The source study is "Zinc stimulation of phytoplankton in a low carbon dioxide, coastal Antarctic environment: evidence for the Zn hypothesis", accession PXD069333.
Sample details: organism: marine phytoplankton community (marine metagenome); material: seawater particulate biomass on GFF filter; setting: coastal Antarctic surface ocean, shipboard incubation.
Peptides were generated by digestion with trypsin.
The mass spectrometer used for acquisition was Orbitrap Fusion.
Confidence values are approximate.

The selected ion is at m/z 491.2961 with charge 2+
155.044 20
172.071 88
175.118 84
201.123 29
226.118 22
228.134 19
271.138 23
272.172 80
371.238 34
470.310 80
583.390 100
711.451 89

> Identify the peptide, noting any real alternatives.
GNVQVVIPR (near certain)

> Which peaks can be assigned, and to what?
| m/z | ion |
|---|---|
| 155.044 | b2-NH3 |
| 172.071 | b2 |
| 175.118 | y1 |
| 228.134 | int VQ |
| 271.138 | b3 |
| 272.172 | y2 |
| 583.390 | y5 |
| 711.451 | y6 |

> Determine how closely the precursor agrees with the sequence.
By calculation the m/z is 491.2956, which means an error of +0.9 ppm.

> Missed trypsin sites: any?
Zero missed sites.

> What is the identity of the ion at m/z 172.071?
It is b2 at m/z 172.071: the first 2 residues (GN), charge 1+.

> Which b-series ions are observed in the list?
b2 and b3.